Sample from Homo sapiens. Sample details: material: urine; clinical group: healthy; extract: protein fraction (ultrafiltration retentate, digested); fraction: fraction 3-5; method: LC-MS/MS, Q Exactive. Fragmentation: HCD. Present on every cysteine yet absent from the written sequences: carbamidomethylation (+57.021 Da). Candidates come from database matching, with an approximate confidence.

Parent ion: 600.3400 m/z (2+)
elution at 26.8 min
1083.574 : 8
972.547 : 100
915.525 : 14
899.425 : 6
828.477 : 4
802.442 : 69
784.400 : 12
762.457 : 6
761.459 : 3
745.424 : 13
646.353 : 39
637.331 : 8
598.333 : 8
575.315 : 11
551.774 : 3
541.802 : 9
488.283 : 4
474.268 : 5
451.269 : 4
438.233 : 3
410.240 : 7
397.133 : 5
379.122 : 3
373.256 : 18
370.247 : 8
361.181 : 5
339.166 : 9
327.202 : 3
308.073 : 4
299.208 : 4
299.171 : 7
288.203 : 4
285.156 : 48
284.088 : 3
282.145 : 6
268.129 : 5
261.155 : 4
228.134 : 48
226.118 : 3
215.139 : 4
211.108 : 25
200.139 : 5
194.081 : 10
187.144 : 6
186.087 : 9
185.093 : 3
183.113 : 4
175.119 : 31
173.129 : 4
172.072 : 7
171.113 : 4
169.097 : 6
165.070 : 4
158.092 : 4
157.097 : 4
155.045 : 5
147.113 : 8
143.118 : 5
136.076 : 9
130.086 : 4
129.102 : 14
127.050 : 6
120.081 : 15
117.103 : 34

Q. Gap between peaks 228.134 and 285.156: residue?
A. The separation is 57.022, consistent with glycine (G) at residue mass 57.021.

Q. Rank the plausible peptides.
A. VQGLGVASDVVR - confident

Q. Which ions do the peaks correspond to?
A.
* 972.547 = y10
* 802.442 = y8
* 285.156 = b3
* 228.134 = b2
* 646.353 = y6
* 175.119 = y1
* 211.108 = b2-NH3
* 373.256 = y3
* 915.525 = y9
* 129.102 = int GV-CO
* 745.424 = y7
* 575.315 = y5
* 186.087 = int QG
* 541.802 = y11-H2O++
* 1083.574 = y11-NH3
* 299.171 = int QGL
* 143.118 = int GL-CO
* 268.129 = b3-NH3
* 200.139 = a2
* 157.097 = int GV
* 158.092 = y1-NH3
* 171.113 = int GL
* 488.283 = y4
* 438.233 = b5-NH3
* 327.202 = int GLGV

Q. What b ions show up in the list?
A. b2 and b3.

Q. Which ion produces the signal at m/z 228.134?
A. It is b2 at m/z 228.134: the first 2 residues (VQ), charge 1+.